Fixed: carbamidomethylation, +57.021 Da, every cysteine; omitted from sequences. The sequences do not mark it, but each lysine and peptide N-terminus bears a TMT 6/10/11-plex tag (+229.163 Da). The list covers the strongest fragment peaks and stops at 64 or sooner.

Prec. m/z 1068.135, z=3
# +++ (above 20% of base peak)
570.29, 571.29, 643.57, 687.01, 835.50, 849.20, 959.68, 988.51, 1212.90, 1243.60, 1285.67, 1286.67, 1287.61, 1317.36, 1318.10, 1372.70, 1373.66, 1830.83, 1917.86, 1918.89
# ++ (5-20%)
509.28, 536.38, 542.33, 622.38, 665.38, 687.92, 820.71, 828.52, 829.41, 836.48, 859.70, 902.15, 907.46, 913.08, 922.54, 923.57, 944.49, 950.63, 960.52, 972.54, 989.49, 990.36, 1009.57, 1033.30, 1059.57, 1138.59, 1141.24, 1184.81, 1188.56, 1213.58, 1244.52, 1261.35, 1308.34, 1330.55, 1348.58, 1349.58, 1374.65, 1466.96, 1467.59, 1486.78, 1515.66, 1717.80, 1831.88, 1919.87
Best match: GGPEPPASSEM[Oxidation]DDN[Deamidated]SLSPEACYECK
Probability: 90%
Modified residues: oxidation on M11 and deamidation on N14; Elemental formula: C126[13C]8H206N30[15N]2O52S3; Calculated monoisotopic mass: 3201.3830 Da; Bond coverage: 15 of 24; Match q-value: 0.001; Source protein: Fibrillin-1 (Fbn1, Q61554); Species: Mus musculus; Neutral mass: 3201.383 Da; Order taken from the database: G1-E4, P5-A7, M11-D12, N14-S15, S17-P18, C24-K25
Fragment ions: 536.38 y(2), 665.38 y(3), 828.52 y(4), 988.51 y(5), 1059.57 y(6), 1188.56 y(7), 1372.70 y(9), 687.01 y(9)^2+, 902.15 y(13)^2+, 1033.30 y(15)^2+, 1141.24 y(17)^2+, 1184.81 y(18)^2+, 1317.36 y(21)^2+, 570.29 b(4), 835.50 b(7), 922.54 b(8), 1009.57 b(9), 1138.59 b(10), 1515.66 b(13), 1717.80 b(15), 859.70 b(15)^2+, 1830.83 b(16), 542.33 a(4), 643.57 y(8)^2+ or b(11)^2+, 950.63 b(17)-H2O^2+ or y(14)-H2O^2+, 959.68 y(14)^2+ or b(17)^2+, 1285.67 b(11) or y(8), 1917.86 y(14) or b(17), 571.29 b(4) isotope, 829.41 y(4) isotope, 836.48 b(7) isotope, 923.57 b(8) isotope, 989.49 y(5) isotope, 1373.66 y(9) isotope, 1831.88 b(16) isotope

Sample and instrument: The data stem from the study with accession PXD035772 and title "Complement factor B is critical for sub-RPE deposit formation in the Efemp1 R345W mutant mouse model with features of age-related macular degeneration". Species of origin: Mus musculus. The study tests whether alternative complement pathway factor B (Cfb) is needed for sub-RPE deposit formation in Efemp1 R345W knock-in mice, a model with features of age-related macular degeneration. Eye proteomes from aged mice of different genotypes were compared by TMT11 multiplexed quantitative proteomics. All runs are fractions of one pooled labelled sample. Digestion protease: trypsin. Data were collected with CID fragmentation on Orbitrap Fusion Lumos. Low-resolution MS/MS; allow 0.5 m/z on fragment masses.